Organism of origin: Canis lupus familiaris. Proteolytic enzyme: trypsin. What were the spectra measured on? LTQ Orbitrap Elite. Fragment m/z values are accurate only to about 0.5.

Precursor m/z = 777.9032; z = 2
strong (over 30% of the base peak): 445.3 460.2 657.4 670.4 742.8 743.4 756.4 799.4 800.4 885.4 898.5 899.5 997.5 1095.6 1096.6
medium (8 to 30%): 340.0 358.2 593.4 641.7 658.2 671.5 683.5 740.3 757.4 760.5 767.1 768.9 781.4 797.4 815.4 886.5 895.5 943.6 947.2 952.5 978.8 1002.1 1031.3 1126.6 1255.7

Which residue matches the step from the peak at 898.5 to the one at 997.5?
The gap amounts to 99.0; the matching residue is valine (V) at residue mass 99.1.

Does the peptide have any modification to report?
None.

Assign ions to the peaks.
460.2 is y4 | 670.4 is y6 | 799.4 is y7 | 898.5 is y8 | 997.5 is y9 | 1126.6 is y10 | 1255.7 is y11 | 742.8 is y13++ | 657.4 is b6 | 756.4 is b7 | 885.4 is b8 | 1095.6 is b10 | 781.4 is y7-H2O | 768.9 is parent-H2O++ | 658.2 is b6 iso1 | 671.5 is y6 iso1 | 757.4 is b7 iso1 | 800.4 is y7 iso1 | 886.5 is b8 iso1 | 899.5 is y8 iso1 | 1096.6 is b10 iso1

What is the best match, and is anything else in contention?
AEVEEVVEPLPSEK (prob. 0.99)

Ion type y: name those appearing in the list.
y4, y6, y7, y8, y9, y10, y11 and y13.